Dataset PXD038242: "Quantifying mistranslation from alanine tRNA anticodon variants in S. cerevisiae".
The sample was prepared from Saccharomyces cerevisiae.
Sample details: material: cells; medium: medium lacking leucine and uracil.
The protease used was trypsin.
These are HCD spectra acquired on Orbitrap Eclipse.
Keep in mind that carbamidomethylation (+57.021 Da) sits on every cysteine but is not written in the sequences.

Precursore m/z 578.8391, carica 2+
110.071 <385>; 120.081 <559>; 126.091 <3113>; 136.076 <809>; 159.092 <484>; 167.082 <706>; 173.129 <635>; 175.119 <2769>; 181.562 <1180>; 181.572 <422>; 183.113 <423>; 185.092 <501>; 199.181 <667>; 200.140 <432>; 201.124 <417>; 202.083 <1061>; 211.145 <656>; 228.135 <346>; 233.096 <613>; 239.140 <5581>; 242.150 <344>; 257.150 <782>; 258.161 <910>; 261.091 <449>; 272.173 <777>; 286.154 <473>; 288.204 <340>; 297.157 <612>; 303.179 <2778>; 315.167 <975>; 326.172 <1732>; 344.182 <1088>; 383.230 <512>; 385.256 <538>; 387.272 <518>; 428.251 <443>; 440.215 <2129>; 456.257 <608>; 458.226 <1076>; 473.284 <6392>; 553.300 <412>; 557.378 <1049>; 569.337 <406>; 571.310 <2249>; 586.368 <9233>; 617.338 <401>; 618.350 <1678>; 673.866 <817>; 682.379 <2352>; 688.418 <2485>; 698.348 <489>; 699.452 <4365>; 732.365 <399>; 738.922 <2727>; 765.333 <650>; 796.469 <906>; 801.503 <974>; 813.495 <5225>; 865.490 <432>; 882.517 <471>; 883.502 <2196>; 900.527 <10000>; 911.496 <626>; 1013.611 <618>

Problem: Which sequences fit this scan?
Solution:
#1 [+42.0106]-TISNLLK[+42.0106]QR - secure, 99%

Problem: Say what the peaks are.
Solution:
y1	175.119
y2	303.179
y3	473.284
y4	586.368
y5	699.452
y6	813.495
y7	900.527
y8	1013.611
b2	257.150
b3	344.182
b4	458.226
b5	571.310
y2-NH3	286.154
y3-NH3	456.257
y4-NH3	569.337
y6-NH3	796.469
y7-H2O	882.517
y7-NH3	883.502
b2-H2O	239.140
b3-H2O	326.172
b4-H2O	440.215
b5-H2O	553.300
int IS-CO	173.129
int IS-H2O	183.113
int NL-CO	200.140
int IS	201.124
int SN	202.083
int NL	228.135
int ISN-H2O	297.157
int ISN	315.167
int ISNL	428.251
imm(K(ac)-NH3)	126.091

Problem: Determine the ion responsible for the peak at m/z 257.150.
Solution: m/z 257.150: b2, the first 2 residues (TI), charge 1+.

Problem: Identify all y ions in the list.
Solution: y1, y2, y3, y4, y5, y6, y7 and y8.

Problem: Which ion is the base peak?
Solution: m/z 900.527, ion y7, the last 7 residues (SNLLKQR), charge 1+.

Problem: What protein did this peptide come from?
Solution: Acetyl-CoA hydrolase (ACH1, P32316), residues 2 to 10.